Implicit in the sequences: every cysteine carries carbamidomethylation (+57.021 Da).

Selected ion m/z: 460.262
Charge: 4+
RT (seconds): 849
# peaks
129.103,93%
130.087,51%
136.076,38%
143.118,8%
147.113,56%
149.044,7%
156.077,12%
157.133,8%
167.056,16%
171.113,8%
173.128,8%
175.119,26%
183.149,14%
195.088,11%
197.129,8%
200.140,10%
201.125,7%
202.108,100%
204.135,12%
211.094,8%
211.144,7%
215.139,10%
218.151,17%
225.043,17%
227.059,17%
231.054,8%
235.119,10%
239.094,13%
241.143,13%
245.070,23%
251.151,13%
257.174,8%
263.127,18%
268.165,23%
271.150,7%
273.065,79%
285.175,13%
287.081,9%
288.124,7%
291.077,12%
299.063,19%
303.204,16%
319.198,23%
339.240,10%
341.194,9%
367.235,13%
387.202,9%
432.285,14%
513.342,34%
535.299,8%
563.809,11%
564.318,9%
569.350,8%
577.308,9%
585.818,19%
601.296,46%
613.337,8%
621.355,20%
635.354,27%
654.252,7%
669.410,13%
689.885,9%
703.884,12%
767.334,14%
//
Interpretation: RTEVDNRVVTVHLTAK, high, 99%
Modified residues: none; Matched intensity: 36%; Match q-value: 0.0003; Protein: Transcriptional regulator, MarR family (NITMOv2_3818, A0A0K2GGW6); Location: 92-107; Order not shown by the fragments: R1-E3, V4-D5, N6-V9
Fragment ions: 129.103 y1-H2O; 147.113 y1; 130.087 y1-NH3; 601.296 b5; 635.354 b11(2+); 319.198 y3; 585.818 b10(2+); 218.151 y2; 432.285 y4; 285.175 y5(2+); 703.884 b12(2+); 200.140 y2-H2O; 387.202 b3; 577.308 b10-NH3(2+); 535.299 b9(2+); 569.350 y5; 201.125 y2-NH3

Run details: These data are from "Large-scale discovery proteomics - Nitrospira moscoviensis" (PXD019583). In terms of species, the sample is from Nitrospira moscoviensis. Experimental condition: strain: M-1; genome: NZ_CP011801.1; material: cells; medium: NOB mineral salts medium with nitrite; setting: membrane bioreactor, steady state; extract: membrane protein fraction (DDM solubilised). Cleavage enzyme: trypsin. The instrument in this experiment was Q Exactive.